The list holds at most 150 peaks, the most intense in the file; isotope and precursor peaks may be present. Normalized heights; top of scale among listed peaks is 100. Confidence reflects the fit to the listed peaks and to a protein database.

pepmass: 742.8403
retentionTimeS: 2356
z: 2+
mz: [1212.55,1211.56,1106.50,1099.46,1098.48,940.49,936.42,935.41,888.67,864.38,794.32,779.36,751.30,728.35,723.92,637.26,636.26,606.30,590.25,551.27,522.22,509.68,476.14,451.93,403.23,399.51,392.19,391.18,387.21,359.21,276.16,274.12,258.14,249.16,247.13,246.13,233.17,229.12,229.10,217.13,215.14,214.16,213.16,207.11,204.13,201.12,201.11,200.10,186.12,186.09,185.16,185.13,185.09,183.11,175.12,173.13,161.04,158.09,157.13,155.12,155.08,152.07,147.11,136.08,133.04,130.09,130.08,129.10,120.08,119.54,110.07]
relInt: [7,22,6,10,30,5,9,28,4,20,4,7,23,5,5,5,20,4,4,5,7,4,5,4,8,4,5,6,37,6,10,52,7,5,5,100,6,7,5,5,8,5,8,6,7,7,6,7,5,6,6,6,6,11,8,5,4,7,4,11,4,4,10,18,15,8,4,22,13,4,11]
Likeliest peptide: C[Carbamidomethyl]LLYAIN[Deamidated]GGMDEK 99%
PTMs: carbamidomethylation on C1 and deamidation on N7 | Formula: C63H101N15O22S2 | Calculated mass: 1483.6687 Da | Matched intensity: 64% | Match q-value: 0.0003 | Protein match: Formate acetyltransferase (pflB, E6MHQ6) | Location: 433-445 | Organism: Pseudoramibacter alactolyticus | Neutral mass: 1483.666 Da | Stretches of unproven order: C1-L2, G8-M10
Ions assigned: y_1 +K (147.11), y_2 +E (276.16), y_3 +D (391.18), y_6 +GGM (636.26), y_7 +N[Deamidated] (751.30), y_8 +I (864.38), y_9 +A (935.41), y_10 +Y (1098.48), y_11 +L (1211.56), b_2 +C[Carbamidomethyl]L (274.12), b_3 +L (387.21), y_1-H2O (129.10), y_1-NH3 (130.09), y_2-H2O (258.14), a_1 (133.04), a_2 (246.13), a_3 (359.21), AI-CO internal (157.13), AI internal (185.13), IN[Deamidated]-CO internal (201.12), IN[Deamidated] internal (229.12), imm Y (136.08), a_2 M+1 (247.13), y_6 M+1 (637.26), y_9 M+1 (936.42), y_11 M+1 (1212.55)

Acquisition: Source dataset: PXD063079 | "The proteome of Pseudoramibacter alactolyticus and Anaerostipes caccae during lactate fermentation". Species in the dataset: Anaerostipes caccae and Pseudoramibacter alactolyticus. Sample details: material: cells; time: mid-exponential phase. Proteolytic enzyme: trypsin. Peptides were fragmented with HCD and the spectra were recorded on Q Exactive.